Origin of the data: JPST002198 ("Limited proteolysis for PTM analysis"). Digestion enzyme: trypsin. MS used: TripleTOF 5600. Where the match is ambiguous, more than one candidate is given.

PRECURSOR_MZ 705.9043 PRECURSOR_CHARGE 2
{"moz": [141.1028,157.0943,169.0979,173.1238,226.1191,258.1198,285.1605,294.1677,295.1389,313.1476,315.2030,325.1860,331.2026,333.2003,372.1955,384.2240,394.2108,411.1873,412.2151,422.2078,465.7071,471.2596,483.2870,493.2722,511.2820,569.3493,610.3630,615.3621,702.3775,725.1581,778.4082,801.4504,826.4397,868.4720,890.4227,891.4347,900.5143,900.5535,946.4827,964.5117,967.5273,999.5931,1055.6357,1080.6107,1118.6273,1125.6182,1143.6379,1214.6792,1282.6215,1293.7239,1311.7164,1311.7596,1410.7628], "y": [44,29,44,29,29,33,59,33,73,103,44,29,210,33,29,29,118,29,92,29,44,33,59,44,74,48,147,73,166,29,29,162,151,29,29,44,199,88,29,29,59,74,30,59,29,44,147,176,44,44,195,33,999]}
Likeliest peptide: VPAGSVVVSGNLPSK (99%)
Mods: none
Formula: C62H107N17O20
Backbone bonds with an ion: 10 of 14
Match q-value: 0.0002
Order taken from the database: S9-N11, P13-K15
Ions assigned: 331.20 y3 | 900.51 y9 | 1311.72 y14 | 1214.68 y13 | 702.38 y7 | 801.45 y8 | 610.36 b7 | 1143.64 y12 | 394.21 b5-H2O | 412.22 b5 | 511.28 b6 | 999.59 y10 | 1080.61 b12 | 967.53 b11 | 1293.72 y14-H2O | 141.10 internal PA-CO | 169.10 internal PA | 493.27 b6-H2O | 1125.62 y12-H2O | 226.12 internal PAG | 325.19 b4 | 384.22 a5